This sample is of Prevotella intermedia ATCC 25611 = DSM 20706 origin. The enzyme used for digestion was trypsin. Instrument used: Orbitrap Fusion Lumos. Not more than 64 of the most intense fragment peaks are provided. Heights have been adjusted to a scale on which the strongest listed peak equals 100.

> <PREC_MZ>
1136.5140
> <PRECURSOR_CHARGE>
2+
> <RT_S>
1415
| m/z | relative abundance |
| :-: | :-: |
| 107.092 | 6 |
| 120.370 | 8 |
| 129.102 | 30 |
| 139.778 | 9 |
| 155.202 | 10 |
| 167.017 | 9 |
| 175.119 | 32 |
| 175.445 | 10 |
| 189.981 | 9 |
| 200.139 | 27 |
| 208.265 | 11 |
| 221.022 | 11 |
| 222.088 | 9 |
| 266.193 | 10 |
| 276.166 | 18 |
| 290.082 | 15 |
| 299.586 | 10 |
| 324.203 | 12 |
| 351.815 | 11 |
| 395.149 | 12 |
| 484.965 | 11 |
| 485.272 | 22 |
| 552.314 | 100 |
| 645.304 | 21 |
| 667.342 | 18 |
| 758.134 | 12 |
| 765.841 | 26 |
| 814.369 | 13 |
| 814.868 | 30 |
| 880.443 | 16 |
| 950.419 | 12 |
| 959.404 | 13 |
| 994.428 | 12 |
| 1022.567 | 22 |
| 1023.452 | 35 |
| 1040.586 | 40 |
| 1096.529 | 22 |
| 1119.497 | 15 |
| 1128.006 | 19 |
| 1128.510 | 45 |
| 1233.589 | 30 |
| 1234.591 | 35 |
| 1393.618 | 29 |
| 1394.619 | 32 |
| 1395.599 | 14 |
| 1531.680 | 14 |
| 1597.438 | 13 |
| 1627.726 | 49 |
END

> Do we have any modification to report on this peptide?
Yes, modified as follows: carbamidomethylation on C5 and carbamidomethylation on C8.

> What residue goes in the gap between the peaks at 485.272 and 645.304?
Gap 160.032: cysteine (C) with carbamidomethylation, residue mass 160.031.

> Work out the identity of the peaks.
y1+ +R 175.119 | y2+ +T 276.166 | y4+ +YL 552.314 | y5+ +D 667.342 | y9+ 1096.529 | y10+ +H 1233.589 | y11+ +C(+57.02) 1393.618 | y12++ +H 765.841 | y13+ +P 1627.726 | y13++ 814.369 | b4+ 485.272 | b5+ +C(+57.02) 645.304 | a2+ 200.139 | precursor-NH3++ 1128.006 | int EC(+57.02) 290.082 | int C(+57.02)PH 395.149 | precursor-NH3++ isotope 1128.510 | y10+ isotope 1234.591 | y11+ isotope 1394.619

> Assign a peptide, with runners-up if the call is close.
NLKEC(+57.02)PHC(+57.02)HSENVDYLTR 99%

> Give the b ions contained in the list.
b4 and b5.

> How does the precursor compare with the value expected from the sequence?
Calculated m/z 1136.5153 implies an error of -1.2 ppm.